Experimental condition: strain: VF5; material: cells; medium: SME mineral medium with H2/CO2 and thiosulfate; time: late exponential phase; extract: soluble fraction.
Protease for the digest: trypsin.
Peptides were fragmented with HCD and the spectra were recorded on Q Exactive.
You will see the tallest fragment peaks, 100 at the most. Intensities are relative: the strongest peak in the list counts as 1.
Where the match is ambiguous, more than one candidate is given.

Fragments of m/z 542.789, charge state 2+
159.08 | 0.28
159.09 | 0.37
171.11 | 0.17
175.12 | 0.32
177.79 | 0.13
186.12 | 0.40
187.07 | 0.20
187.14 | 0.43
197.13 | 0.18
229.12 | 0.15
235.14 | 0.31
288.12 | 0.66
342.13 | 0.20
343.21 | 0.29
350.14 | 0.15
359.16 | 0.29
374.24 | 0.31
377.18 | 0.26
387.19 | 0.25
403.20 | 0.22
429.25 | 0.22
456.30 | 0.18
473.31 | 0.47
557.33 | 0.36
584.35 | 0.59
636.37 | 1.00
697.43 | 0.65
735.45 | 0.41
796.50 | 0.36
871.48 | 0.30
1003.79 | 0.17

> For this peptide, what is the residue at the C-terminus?
Lysine, symbol K.

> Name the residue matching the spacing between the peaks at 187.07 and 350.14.
Difference 163.07, in line with tyrosine (Y) (residue mass 163.06).

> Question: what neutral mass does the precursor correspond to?
From (m/z − 1.00728) × 2 we get 1083.563 Da.

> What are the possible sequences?
  EGYVYVNLK	very strong, 99%

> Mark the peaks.
374.24: y3, 473.31: y4, 636.37: y5, 735.45: y6, 187.07: b2, 350.14: b3, 159.08: a2, 377.18: internal YVN

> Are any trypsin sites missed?
No missed cleavages.

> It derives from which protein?
UDP-N-acetylglucosamine 1-carboxyvinyltransferase (murA, O67315), residues 149 to 157.